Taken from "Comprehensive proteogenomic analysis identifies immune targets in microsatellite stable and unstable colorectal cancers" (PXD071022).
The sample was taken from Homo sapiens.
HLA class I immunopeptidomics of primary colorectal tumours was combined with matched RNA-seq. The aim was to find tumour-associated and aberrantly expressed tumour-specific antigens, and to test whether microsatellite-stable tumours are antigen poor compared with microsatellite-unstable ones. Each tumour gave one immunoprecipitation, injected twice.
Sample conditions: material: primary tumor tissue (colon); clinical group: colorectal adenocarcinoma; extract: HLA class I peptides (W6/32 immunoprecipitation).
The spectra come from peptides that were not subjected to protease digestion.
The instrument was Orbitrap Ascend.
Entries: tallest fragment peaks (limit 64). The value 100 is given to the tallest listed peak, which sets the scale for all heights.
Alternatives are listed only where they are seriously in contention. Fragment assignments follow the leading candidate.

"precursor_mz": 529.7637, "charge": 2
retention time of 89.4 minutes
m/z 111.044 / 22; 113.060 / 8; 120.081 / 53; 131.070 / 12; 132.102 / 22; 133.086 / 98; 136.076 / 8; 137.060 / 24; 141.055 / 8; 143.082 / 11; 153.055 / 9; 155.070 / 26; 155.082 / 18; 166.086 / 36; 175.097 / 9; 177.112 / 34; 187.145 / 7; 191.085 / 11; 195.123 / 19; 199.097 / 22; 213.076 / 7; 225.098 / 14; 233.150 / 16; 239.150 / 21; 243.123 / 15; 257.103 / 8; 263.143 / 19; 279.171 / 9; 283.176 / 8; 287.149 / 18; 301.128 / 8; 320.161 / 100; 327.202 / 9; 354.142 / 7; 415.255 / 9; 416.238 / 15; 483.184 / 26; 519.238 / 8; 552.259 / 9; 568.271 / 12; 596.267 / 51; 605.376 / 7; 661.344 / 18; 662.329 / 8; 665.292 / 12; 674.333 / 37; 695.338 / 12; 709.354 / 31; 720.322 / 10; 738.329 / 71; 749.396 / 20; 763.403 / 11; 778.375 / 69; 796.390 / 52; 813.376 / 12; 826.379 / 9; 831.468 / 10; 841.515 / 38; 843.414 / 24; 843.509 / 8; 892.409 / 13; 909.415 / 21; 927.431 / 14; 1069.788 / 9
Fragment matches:
132.102	y(1)
263.143	y(2)
225.098	b(2)
354.142	b(3)
483.184	b(4)
596.267	b(5)
709.354	b(6)
796.390	b(7)
927.431	b(8)
778.375	b(7)-H2O
909.415	b(8)-H2O
568.271	a(5)
Interpretation: SHEEILSML (weak, 50%); alternatively SHEEIISML (weak, 50%)
These differ only by I and L, which have the same mass.